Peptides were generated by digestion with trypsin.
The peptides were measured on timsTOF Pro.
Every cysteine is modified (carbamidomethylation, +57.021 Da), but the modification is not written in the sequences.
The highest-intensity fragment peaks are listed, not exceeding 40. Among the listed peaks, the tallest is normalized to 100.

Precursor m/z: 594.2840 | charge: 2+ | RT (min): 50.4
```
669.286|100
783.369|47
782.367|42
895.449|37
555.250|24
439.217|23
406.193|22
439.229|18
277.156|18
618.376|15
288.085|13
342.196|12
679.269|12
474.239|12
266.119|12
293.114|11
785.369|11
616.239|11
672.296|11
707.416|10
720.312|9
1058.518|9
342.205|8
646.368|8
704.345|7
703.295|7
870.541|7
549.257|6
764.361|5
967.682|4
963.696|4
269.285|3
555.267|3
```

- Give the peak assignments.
  internal YI 277.156
b2+ 293.114
b3+ 406.193
y3+ 439.229
y5+ 669.286
y6-H2O+ 764.361
y6+ 782.367
y7+ 895.449
y8+ 1058.518

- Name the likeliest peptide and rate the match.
    EYILDDYTR (99%)

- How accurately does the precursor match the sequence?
  That is an error of +2.4 ppm, since the calculated m/z is 594.2826.

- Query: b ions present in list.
  b2 and b3.

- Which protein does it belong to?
  MG2 domain-containing protein (SAMN05444388_101507, A0A1M5GQ84), residues 376 to 384.